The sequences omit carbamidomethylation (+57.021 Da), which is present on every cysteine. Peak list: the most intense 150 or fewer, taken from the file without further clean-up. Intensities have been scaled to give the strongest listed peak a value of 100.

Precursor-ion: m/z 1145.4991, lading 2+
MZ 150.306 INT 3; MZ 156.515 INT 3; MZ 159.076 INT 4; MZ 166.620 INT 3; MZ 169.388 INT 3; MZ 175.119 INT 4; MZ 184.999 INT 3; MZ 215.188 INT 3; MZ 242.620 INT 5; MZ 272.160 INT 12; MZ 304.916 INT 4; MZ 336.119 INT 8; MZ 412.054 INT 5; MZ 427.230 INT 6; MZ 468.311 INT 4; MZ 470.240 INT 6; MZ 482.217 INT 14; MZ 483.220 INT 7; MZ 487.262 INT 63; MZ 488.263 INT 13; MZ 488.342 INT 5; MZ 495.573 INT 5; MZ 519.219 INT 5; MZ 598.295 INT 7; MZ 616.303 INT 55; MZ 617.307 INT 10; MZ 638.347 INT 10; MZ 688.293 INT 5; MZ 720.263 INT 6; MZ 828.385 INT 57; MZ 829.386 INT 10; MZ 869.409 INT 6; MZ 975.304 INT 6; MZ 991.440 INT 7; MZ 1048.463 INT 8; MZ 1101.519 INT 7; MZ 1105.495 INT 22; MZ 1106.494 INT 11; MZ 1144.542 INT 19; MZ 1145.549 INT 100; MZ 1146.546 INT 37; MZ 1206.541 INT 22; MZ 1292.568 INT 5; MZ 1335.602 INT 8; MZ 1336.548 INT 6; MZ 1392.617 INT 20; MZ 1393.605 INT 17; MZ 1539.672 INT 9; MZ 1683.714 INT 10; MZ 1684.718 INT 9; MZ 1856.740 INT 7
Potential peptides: {"SALYGDGSFGETGGYPDEPGASR": "99%"}
Chemical formula: C98H140N26O38
Calculated monoisotopic mass: 2288.9822 Da
Precursor error: +0.6 ppm
Intensity explained: 56%
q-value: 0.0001
Measured neutral mass: 2288.984 Da
Fragment ions: b2 at 159.08, y1 at 175.12, b3 at 272.16, int. YGD at 336.12, y5-17 at 470.24, y5 at 487.26, y5 isotope at 488.26, y6-18 at 598.30, y6 at 616.30, y6 isotope at 617.31, y14-17^2+ at 688.29, y8 at 828.39, y8 isotope at 829.39, y9 at 991.44, y10 at 1048.46, y11 at 1105.50, y11 isotope at 1106.49, y12 at 1206.54, y13 at 1335.60, y14 at 1392.62, y15 at 1539.67, y17 at 1683.71, y17 isotope at 1684.72

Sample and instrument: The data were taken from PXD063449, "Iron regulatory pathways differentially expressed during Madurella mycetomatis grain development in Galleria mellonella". Source organism: Madurella mycetomatis. Sample details: strain: MM55; material: mycelia; treatment: iron limitation; time: 7 days; medium: iron-deplete yeast nitrogen base with glucose and glutamine, pH 6.5; extract: SDS lysate, FASP tryptic digest. enzyme=trypsin. MS2 spectra: HCD, acquired on Q Exactive.